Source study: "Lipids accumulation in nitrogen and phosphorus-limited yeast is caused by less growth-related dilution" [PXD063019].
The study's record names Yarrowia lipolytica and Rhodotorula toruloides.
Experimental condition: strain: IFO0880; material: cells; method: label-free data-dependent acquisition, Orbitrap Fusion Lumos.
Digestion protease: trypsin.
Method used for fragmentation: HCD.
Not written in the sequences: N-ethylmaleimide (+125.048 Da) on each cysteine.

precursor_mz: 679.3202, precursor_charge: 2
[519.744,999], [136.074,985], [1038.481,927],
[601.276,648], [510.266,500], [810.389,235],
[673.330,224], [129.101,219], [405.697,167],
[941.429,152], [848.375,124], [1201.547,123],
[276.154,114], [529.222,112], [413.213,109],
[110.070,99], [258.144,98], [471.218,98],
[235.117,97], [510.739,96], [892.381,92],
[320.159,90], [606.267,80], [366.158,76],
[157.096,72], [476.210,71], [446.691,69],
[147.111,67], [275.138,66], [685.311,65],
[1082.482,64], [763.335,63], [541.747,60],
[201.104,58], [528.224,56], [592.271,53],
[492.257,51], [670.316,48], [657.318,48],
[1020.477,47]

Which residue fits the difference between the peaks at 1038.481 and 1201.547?
The distance between the peaks is 163.066, which fits the residue mass of tyrosine (Y), 163.063.

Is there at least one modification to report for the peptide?
No reportable modification.

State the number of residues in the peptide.
Length: 11 residues.

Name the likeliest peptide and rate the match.
1. GVYPMHYPHEK (confidence 99%)

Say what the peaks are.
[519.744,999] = y(8)++, [136.074,985] = imm. Y, [1038.481,927] = y(8),
[601.276,648] = y(9)++, [510.266,500] = y(4), [810.389,235] = y(6),
[673.330,224] = y(5), [129.101,219] = a(2), [405.697,167] = y(6)++,
[941.429,152] = y(7), [848.375,124] = b(7), [1201.547,123] = y(9),
[276.154,114] = y(2), [529.222,112] = internal-YPMH, [413.213,109] = y(3),
[110.070,99] = imm. H, [258.144,98] = y(2)-H2O, [471.218,98] = y(7)++,
[235.117,97] = internal-PH, [510.739,96] = y(8)-H2O++, [892.381,92] = unassigned,
[320.159,90] = b(3), [606.267,80] = b(10)++, [366.158,76] = internal-PMH,
[157.096,72] = b(2), [476.210,71] = unassigned, [446.691,69] = unassigned,
[147.111,67] = y(1), [275.138,66] = unassigned, [685.311,65] = b(6),
[1082.482,64] = b(9), [763.335,63] = internal-PMHYPH, [541.747,60] = b(9)++,
[201.104,58] = unassigned, [528.224,56] = unassigned, [592.271,53] = y(9)-H2O++,
[492.257,51] = y(4)-H2O, [670.316,48] = precursor-H2O++, [657.318,48] = a(6),
[1020.477,47] = y(8)-H2O

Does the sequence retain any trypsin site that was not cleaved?
Missed sites: 0.

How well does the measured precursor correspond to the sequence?
The theoretical value, m/z 679.3215, yields a relative error of -1.9 ppm.

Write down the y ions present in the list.
y1, y2, y3, y4, y5, y6, y7, y8 and y9.

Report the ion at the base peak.
The ion at m/z 519.744 is y(8)++, corresponding to the last 8 residues (PMHYPHEK), charge 2+.